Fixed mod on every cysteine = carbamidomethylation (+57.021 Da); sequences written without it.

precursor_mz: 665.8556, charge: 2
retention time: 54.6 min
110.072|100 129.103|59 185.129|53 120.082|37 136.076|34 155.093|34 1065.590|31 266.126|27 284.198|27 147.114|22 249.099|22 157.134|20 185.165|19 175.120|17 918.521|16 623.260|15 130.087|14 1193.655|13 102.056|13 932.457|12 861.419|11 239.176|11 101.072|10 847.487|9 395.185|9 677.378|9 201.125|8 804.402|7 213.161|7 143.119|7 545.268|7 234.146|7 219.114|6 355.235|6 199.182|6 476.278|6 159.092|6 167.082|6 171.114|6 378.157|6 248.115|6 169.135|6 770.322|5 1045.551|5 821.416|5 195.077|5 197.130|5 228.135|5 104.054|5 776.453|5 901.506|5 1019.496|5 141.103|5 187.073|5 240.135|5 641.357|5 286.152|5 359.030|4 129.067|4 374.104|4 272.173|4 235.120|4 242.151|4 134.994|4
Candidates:
#1 HQFAAVFNINR[Methyl] (doubtful)
Observed mass: 1329.697 Da
Annotation:
y5: 677.378
y6: 776.453
y7: 847.487
y8: 918.521
y9: 1065.590
y10: 1193.655
b2: 266.126
y2-NH3: 286.152
y8-NH3: 901.506
b2-H2O: 248.115
b2-NH3: 249.099
b3-H2O: 395.185
int(AAV): 242.151
imm(Q): 101.072
imm(H): 110.072
imm(F): 120.082

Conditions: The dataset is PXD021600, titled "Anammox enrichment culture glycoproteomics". The study's record names Candidatus Kuenenia stuttgartensis and Candidatus Brocadia sapporoensis. Sample details: material: enrichment culture biomass. Digest: trypsin. Run on Q Exactive, fragmented with HCD.